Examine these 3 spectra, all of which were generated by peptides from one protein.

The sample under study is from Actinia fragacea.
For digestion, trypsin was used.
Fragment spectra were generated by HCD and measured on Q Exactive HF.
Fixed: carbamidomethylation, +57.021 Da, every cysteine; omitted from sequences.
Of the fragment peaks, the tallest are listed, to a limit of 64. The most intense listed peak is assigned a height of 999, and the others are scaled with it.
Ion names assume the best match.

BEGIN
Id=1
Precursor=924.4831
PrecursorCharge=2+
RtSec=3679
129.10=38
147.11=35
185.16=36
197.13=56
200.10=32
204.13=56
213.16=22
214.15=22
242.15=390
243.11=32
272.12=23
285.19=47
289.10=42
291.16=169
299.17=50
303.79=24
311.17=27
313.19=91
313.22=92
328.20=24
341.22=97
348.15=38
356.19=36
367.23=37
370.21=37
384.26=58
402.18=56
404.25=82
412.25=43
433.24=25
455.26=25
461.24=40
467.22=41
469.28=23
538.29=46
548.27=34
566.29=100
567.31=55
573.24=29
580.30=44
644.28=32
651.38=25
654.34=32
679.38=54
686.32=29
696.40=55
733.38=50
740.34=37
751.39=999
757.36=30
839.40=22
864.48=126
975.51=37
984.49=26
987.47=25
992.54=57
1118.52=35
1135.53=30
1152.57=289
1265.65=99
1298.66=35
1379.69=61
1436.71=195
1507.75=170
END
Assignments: 147.11 = y1 +K, 204.13 = y2 +G, 291.16 = y3 +S, 404.25 = y4 +L, 567.31 = y5 +Y, 654.34 = y6 +S, 751.39 = y7 +P, 864.48 = y8 +I, 992.54 = y9 +Q, 1152.57 = y10 +C, 1265.65 = y11 +I, 1379.69 = y12 +N, 1436.71 = y13 +G, 1507.75 = y14 +A, 242.15 = b3 +GAL, 341.22 = b4 +V, 412.25 = b5 +A, 469.28 = b6 +G, 696.40 = b8 +NI, 984.49 = b10 +CQ, 129.10 = y1-H2O, 733.38 = y7-H2O, 975.51 = y9-NH3, 1135.53 = y10-NH3, 566.29 = b7-NH3, 679.38 = b8-NH3, 839.40 = b9-NH3, 214.15 = a3, 313.22 = a4, 384.26 = a5, 185.16 = internal LV-CO, 213.16 = internal LV, 243.11 = internal AGN, 289.10 = internal CQ, 348.15 = internal PSY, 356.19 = internal AGNI, 402.18 = internal ICQ, 461.24 = internal IPSY, 548.27 = internal PSYLS
ID: GALVAGNICQIPSYLSGK
Certainty: 99%
Alternative assignments: none

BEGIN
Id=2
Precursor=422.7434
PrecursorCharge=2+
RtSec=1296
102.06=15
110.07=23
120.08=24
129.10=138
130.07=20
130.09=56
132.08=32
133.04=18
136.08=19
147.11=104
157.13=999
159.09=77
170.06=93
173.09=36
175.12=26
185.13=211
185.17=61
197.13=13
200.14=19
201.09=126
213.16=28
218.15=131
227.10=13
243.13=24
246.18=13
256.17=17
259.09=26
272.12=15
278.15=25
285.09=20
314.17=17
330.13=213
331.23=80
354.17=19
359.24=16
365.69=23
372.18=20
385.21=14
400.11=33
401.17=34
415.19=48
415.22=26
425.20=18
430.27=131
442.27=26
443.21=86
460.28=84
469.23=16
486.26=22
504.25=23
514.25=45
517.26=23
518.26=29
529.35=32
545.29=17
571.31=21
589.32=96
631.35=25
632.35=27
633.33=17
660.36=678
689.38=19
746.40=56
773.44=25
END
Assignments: 147.11 = y1 +K, 218.15 = y2 +A, 331.23 = y3 +L, 460.28 = y4 +E, 589.32 = y5 +E, 660.36 = y6 +A, 773.44 = y7 +I, 185.13 = b2 +AI, 256.17 = b3 +A, 385.21 = b4 +E, 514.25 = b5 +E, 129.10 = y1-H2O, 130.09 = y1-NH3, 200.14 = y2-H2O, 442.27 = y4-H2O, 571.31 = y5-H2O, 157.13 = a2, 486.26 = a5, 173.09 = internal AE-CO, 201.09 = internal AE, 243.13 = internal EL, 259.09 = internal EE, 314.17 = internal IAE, 330.13 = internal AEE, 354.17 = internal EEL-H2O, 372.18 = internal EEL, 443.21 = internal IAEE, 102.06 = imm(E)
ID: AIAEELAK
Certainty: 99%
Alternative assignments: none

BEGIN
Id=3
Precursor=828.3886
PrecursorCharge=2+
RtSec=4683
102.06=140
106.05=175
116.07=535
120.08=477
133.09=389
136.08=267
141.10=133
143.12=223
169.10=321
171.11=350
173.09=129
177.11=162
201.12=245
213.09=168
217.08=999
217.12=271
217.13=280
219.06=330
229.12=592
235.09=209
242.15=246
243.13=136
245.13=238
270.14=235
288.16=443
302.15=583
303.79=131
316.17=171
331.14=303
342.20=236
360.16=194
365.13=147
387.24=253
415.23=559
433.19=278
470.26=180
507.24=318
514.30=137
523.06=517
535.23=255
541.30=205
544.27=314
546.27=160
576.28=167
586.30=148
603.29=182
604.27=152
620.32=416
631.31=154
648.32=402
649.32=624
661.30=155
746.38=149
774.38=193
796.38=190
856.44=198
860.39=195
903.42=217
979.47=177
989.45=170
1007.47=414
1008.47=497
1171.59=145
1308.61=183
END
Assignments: 106.05 = y1 +S, 235.09 = y2 +E, 649.32 = y6, 796.38 = y7 +F, 1008.47 = y9 +PD, 171.11 = b2 +LG, 535.23 = b5 +FCG, 648.32 = b6 +L, 860.39 = b8 +PD, 1007.47 = b9 +F, 1308.61 = b12 +PFG, 217.08 = y2-H2O, 631.31 = y6-H2O, 989.45 = b9-H2O, 143.12 = a2, 507.24 = a5, 620.32 = a6, 979.47 = a9, 302.15 = internal PFG, 331.14 = internal CGL, 360.16 = internal PDF, 365.13 = internal GFC, 415.23 = internal PFGL, 544.27 = internal PFGLE, 604.27 = internal PDFPF, 661.30 = internal PDFPFG, 102.06 = imm(E), 120.08 = imm(F)
ID: LGFCGLPDFPFGLES
Certainty: 90%
Alternative assignments: none

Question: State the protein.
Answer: Betaine--homocysteine S-methyltransferase 1-like isoform X1 (LOC116297504, A0A6P8I1E8, Actinia tenebrosa).

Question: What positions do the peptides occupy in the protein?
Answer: GALVAGNICQIPSYLSGK (108-125), LGFCGLPDFPFGLES (256-270), AIAEELAK (306-313).

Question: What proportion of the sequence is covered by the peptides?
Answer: 10% (41 of 408 residues).